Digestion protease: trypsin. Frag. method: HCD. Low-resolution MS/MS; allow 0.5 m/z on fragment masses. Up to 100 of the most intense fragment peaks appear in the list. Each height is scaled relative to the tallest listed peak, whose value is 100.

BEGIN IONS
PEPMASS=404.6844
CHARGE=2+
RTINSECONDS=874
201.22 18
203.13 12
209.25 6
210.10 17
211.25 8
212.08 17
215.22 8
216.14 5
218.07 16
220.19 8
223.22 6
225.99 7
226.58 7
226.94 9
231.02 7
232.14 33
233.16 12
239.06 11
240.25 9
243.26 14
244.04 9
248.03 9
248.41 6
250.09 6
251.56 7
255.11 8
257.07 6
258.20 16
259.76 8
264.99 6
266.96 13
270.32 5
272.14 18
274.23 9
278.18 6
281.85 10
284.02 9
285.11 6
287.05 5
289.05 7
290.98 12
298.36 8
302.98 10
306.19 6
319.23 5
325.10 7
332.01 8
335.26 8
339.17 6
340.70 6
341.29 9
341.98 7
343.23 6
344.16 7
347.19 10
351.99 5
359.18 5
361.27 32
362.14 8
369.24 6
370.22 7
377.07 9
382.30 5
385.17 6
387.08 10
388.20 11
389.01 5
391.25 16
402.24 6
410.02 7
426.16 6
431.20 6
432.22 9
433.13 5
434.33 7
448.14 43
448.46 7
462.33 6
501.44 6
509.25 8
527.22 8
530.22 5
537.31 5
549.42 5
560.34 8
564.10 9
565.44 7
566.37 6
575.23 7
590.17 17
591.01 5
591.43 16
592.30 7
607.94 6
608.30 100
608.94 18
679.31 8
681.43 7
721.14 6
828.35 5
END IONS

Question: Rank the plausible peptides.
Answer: SLC(cam)SEGR
How sure: very likely

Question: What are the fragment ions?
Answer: 232.14 (y2), 608.30 (y5), 201.22 (b2), 361.27 (y3 or b3), 448.14 (y4 or b4)